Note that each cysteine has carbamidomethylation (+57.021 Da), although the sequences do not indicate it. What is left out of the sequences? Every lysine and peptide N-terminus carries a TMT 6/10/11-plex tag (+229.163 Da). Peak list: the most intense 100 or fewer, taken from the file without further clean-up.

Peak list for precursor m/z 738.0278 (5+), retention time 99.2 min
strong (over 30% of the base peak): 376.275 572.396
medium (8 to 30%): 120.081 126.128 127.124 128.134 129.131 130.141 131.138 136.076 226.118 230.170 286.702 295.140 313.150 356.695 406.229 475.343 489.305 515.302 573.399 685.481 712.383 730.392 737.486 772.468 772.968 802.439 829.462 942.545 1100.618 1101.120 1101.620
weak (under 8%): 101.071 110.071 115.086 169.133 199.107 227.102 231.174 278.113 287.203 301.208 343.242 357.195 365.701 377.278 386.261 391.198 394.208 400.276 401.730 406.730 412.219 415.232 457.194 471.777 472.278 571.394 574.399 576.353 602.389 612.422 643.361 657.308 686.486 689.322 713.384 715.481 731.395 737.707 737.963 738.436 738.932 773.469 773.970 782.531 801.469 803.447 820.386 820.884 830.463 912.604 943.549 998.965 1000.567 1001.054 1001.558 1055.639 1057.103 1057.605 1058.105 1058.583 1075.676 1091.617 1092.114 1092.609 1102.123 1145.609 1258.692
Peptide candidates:
- AVDQSVLLMKPETELSPQSVYNLLPVK (prob. 0.99)
PTMs: only the fixed ones
Elemental formula: C159[13C]12H284N35[15N]3O48S
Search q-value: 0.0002
Precursor neutral mass: 3685.103 Da
Explained peaks: 101.071 is imm. Q | 126.128 is reporter ion | 127.124 is reporter ion | 128.134 is reporter ion | 129.131 is reporter ion | 130.141 is reporter ion | 131.138 is reporter ion | 136.076 is imm. Y | 199.107 is int(PE-CO) | 226.118 is int(PQ) | 227.102 is int(PE) | 230.170 is intact tag | 231.174 is intact tag isotope | 278.113 is int(YN) | 286.702 is y3++ | 287.203 is y3++ isotope | 295.140 is int(SPQ-H2O) | 301.208 is b1 | 313.150 is int(SPQ) | 343.242 is y4++ | 376.275 is y1 | 377.278 is y1 isotope | 391.198 is int(YNL) | 400.276 is b2 | 412.219 is int(PQSV) | 457.194 is int(PETE) | 475.343 is y2 | 489.305 is int(MK) | 515.302 is b3 | 572.396 is y3 | 573.399 is y3 isotope | 574.399 is y3 2nd isotope | 602.389 is int(LMK) | 643.361 is b4 | 657.308 is int(PETELS) | 685.481 is y4 | 686.486 is y4 isotope | 689.322 is int(PQSVYN) | 712.383 is b5-H2O | 713.384 is b5-H2O isotope | 730.392 is b5 | 731.395 is b5 isotope | 772.468 is b10++ | 772.968 is b10++ isotope | 773.469 is b10++ 2nd isotope | 773.970 is b10++ 3rd isotope | 801.469 is a6 | 829.462 is b6 | 830.463 is b6 isotope | 912.604 is y6 | 942.545 is b7 | 943.549 is b7 isotope | 1000.567 is b14++ | 1055.639 is b8 | 1057.103 is b15++ | 1057.605 is b15++ isotope | 1058.105 is b15++ 2nd isotope | 1075.676 is y7 | 1091.617 is b16-H2O++ | 1092.114 is b16-H2O++ isotope | 1092.609 is b16-H2O++ 2nd isotope | 1100.618 is b16++ | 1101.120 is b16++ isotope | 1101.620 is b16++ 2nd isotope | 1102.123 is b16++ 3rd isotope

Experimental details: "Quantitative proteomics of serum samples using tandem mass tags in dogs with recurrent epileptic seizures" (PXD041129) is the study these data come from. Biological source: Canis lupus. Conditions of this sample: material: serum. Proteins were digested with trypsin. MS used: Q Exactive.